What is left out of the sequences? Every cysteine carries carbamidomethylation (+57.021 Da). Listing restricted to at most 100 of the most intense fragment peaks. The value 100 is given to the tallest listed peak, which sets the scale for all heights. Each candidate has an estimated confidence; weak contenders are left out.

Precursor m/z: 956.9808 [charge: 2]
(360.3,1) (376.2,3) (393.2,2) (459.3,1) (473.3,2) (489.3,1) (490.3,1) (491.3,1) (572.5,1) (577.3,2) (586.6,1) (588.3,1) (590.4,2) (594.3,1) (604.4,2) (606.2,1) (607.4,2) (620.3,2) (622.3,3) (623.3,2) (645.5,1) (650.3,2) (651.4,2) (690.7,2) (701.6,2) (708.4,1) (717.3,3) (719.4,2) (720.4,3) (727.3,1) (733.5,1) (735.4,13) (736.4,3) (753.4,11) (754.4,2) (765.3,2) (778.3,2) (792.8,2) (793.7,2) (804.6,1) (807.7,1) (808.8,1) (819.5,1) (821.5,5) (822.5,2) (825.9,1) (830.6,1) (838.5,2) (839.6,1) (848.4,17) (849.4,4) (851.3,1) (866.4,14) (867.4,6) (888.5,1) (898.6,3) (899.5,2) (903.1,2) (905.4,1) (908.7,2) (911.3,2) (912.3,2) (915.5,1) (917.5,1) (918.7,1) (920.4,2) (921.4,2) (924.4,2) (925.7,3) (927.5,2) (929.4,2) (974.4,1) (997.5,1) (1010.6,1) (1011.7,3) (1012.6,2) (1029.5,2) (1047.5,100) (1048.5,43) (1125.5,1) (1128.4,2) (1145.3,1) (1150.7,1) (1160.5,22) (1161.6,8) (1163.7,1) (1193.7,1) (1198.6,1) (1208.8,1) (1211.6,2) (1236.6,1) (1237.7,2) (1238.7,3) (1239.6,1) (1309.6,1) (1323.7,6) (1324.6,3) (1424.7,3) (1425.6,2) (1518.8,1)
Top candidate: LFDLTYIPETSEDTLR (confidence 90%)
Chemical formula: C86H133N19O30
Theoretical neutral mass: 1911.9466 Da
Cleavages seen: 7 of 15
Source protein: Uncharacterized protein (TCDM_04319, V5BH81)
Protein positions: 520-535
Taxon: Trypanosoma cruzi
Neutral mass: 1911.947 Da
Fragment assignments: 720.4 is y6, 821.5 is y7, 1047.5 is y9, 1160.5 is y10, 1323.7 is y11, 1424.7 is y12, 376.2 is b3, 590.4 is b5, 753.4 is b6, 866.4 is b7, 1029.5 is y9-H2O, 735.4 is b6-H2O, 848.4 is b7-H2O, 736.4 is b6-H2O 13C, 754.4 is b6 13C, 822.5 is y7 13C, 849.4 is b7-H2O 13C, 867.4 is b7 13C, 1048.5 is y9 13C, 1161.6 is y10 13C, 1324.6 is y11 13C, 1425.6 is y12 13C

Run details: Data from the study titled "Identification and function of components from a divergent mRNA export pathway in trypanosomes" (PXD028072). The analysed material came from Trypanosoma cruzi Dm28c. Sample conditions: strain: Dm28c; genotype: wild type. Enzymatic digestion was performed using trypsin. Instrument = LTQ Orbitrap XL ETD. Low-resolution MS/MS; allow 0.5 m/z on fragment masses.